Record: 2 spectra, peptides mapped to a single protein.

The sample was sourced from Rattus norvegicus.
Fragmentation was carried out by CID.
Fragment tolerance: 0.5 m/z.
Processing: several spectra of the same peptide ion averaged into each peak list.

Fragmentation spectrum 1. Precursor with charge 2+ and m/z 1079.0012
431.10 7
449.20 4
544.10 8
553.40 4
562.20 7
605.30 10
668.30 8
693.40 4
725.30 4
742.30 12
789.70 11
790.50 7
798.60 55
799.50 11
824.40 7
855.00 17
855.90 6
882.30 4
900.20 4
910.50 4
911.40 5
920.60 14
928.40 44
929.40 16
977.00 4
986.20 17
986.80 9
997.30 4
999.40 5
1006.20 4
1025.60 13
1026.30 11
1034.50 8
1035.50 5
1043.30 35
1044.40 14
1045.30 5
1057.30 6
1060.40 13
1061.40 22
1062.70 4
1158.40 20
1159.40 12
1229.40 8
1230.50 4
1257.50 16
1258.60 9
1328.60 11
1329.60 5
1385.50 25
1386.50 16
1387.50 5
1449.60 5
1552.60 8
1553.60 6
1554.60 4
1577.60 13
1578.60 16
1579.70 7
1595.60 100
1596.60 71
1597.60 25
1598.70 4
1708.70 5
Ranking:
  SVMMLPLGAVDDGEHSQNEK (0.99)
Interpreted peaks:
mz,ion
1595.60,y15
1596.60,y15 M+1
798.60,y15²⁺
928.40,y8
1043.30,y9
1385.50,y13
1158.40,y10
986.20,y18²⁺
855.00,y16²⁺
1257.50,y11
929.40,y8 M+1
1386.50,y13 M+1
1578.60,y15-NH3
920.60,y17²⁺
1044.40,y9 M+1
1577.60,y15-H2O
742.30,y6
1159.40,y10 M+1
1026.30,y9-NH3 or y19-H2O²⁺
1328.60,y12
605.30,y5
1258.60,y11 M+1
1229.40,b12
544.10,b5-H2O
1552.60,b15
431.10,b4-H2O
1579.70,y15-NH3 M+1
562.20,b5
1553.60,b15 M+1
999.40,b10
1708.70,y16
1329.60,y12 M+1
693.40,y13²⁺
882.30,b9-H2O
449.20,b4
1230.50,b12 M+1
725.30,y6-NH3
977.00,y18-H2O²⁺

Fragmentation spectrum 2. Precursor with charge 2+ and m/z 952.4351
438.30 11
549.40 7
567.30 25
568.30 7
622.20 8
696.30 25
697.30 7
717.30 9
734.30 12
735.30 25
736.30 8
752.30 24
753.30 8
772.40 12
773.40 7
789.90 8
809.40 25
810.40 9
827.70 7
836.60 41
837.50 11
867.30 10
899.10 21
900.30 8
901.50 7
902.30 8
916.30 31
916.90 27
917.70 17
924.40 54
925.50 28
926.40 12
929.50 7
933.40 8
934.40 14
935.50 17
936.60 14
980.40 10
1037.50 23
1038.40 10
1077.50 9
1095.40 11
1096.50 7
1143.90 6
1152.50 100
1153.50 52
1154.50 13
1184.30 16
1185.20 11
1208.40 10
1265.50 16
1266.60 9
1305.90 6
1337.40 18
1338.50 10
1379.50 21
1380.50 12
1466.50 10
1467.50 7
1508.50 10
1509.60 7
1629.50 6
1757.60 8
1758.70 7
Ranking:
  TMYENIDLDLEEYQK (0.99)
Interpreted peaks:
mz,ion
1152.50,y9
924.40,y7
1153.50,y9 M+1
836.60,y13²⁺
925.50,y7 M+1
735.30,b6-NH3
567.30,y4
809.40,y6
696.30,y5
752.30,b6
1037.50,y8
1379.50,y11
1265.50,y10
734.30,b6-H2O
1380.50,y11 M+1
438.30,y3
1095.40,b9
1208.40,b10
867.30,b7
980.40,b8
1038.40,y8 M+1
1466.50,b12
1077.50,b9-H2O
1266.60,y10 M+1
810.40,y6 M+1
736.30,b6-NH3 M+1
1757.60,b14
753.30,b6 M+1
622.20,b5-NH3
1467.50,b12 M+1
1096.50,b9 M+1
1758.70,b14 M+1
697.30,y5 M+1
568.30,y4 M+1

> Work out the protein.
Beta-Ala-His dipeptidase (Cndp1, Q66HG3).

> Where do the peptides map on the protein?
TMYENIDLDLEEYQK (283-297), SVMMLPLGAVDDGEHSQNEK (439-458).

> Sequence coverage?
35 of its 492 residues (7%).